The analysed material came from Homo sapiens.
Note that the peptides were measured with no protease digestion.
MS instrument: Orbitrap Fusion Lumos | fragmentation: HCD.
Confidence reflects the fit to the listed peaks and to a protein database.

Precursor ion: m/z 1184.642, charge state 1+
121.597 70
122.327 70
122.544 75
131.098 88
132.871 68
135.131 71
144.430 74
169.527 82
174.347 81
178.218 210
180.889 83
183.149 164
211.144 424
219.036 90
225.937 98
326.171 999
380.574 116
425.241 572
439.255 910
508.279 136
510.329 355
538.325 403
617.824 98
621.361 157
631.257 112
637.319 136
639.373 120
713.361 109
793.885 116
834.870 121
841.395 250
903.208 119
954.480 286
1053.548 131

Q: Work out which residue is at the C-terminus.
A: It is leucine or isoleucine (L/I).

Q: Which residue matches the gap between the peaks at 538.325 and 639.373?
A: Delta = 101.048; match: threonine (T) (residue mass 101.048).

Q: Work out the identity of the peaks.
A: a2 183.149; b2 211.144; int. PID 326.171; int. PIDV 425.241; b4 439.255; a5 510.329; b5 538.325; b6-H2O 621.361; b6 639.373; b9 954.480; b10 1053.548

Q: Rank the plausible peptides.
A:
1. LPIDVTEGEVI (confidence 99%)

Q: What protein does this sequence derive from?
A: Polypyrimidine tract-binding protein 1 (PTBP1, P26599), residues 66 to 76.

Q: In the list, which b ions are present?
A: b2, b4, b5, b6, b9 and b10.